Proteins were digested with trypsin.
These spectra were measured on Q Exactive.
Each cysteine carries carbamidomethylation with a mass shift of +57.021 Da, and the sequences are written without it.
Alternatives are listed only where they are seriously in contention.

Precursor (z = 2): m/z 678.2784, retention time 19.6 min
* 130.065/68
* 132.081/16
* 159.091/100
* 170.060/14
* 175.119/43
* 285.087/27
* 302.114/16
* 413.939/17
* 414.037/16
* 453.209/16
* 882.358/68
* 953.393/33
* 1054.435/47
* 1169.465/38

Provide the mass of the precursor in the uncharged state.
From (m/z − 1.00728) × 2 we get 1354.542 Da.

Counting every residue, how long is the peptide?
It has 11 residues.

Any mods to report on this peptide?
No.

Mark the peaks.
y1 175.119 | y3 453.209 | y7 882.358 | y8 953.393 | y9 1054.435 | y10 1169.465 | b2 302.114 | immonium W 159.091

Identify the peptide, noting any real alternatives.
#1 WDTAGQEDYDR, 0.99

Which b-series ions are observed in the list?
b2.

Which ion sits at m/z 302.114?
The ion b2 accounts for m/z 302.114: the first 2 residues (WD), charge 1+.

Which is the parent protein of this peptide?
Transforming protein RhoA (RHOA, P61586), residues 58 to 68 (other genes whose proteins hold it: 5).

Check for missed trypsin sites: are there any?
None were missed.